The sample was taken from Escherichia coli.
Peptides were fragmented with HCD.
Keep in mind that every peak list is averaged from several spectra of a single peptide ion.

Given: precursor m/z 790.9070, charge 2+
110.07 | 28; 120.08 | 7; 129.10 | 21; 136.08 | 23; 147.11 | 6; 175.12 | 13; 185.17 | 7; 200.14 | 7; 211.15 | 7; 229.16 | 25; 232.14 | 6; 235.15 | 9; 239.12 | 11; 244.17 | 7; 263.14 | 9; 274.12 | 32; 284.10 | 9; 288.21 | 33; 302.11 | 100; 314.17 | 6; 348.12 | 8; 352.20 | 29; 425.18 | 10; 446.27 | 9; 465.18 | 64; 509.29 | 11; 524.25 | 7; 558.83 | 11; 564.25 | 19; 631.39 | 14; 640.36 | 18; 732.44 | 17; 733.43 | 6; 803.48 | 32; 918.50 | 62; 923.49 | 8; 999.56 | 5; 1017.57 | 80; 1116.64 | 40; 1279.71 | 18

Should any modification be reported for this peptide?
None.

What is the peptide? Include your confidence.
DWYVVDATGKTLGR (very high, 99%)

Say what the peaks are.
b2+ at 302.11, y10+ at 1017.57, b3+ at 465.18, y9+ at 918.50, y11+ at 1116.64, a2+ at 274.12, y8+ at 803.48, Imm-Y at 136.08, b4+ at 564.25, y12++ at 640.36, y12+ at 1279.71, y7+ at 732.44, y6+ at 631.39, y1+ at 175.12, y11++ at 558.83, y10++ at 509.29, b2-H2O+ at 284.10, y4+ at 446.27, int YV at 263.14, int YV-CO at 235.15, int VVD at 314.17, y2+ at 232.14, y10-H2O+ at 999.56

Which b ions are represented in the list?
b2, b3 and b4.

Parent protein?
Large ribosomal subunit protein uL13 (rplM, P0AA10), residues 14 to 27.